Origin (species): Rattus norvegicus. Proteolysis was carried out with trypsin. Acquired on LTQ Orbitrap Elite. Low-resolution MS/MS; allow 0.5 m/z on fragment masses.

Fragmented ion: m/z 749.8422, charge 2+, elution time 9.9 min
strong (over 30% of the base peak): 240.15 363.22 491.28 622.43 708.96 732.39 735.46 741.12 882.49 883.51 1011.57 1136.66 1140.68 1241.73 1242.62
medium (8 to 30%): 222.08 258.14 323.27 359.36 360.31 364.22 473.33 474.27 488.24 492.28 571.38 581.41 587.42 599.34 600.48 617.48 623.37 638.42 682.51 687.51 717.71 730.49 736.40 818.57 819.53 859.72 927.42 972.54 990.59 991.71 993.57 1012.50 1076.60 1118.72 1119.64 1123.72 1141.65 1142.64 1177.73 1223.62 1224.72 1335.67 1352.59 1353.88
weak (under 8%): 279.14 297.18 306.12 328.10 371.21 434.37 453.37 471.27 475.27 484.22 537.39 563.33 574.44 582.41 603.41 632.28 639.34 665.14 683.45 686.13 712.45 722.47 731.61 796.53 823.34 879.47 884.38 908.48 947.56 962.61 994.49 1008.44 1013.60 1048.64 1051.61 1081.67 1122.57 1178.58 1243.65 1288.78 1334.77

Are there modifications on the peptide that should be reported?
Yes, the peptide bears oxidation on M6.

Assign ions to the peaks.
{"b2-H2O": 240.15, "b2": 258.14, "b3": 359.36, "y3": 363.22, "y3 M+1": 364.22, "b4-NH3": 471.27, "y4-H2O": 473.33, "y4-NH3": 474.27, "y4-NH3 M+1": 475.27, "b4": 488.24, "y4": 491.28, "y4 M+1": 492.28, "b5-H2O": 599.34, "b5": 617.48, "y5": 622.43, "y5 M+1": 623.37, "y6": 735.46, "y6 M+1": 736.40, "p-H2O²⁺": 741.12, "y7": 882.49, "y7 M+1": 883.51, "b8-H2O": 990.59, "y8-H2O": 993.57, "b8": 1008.44, "y8": 1011.57, "y8 M+1": 1012.50, "y9-H2O": 1122.57, "b9": 1136.66, "y9": 1140.68, "y9 M+1": 1141.65, "b10": 1223.62, "y10": 1241.73, "b11-H2O": 1334.77, "b11-NH3": 1335.67, "b11": 1352.59}

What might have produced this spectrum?
EKTEEM(ox)LMQSEK
Posterior probability: 99%

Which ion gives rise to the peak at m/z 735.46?
The ion y6 gives the peak at m/z 735.46; it corresponds to the last 6 residues (LMQSEK), charge 1+.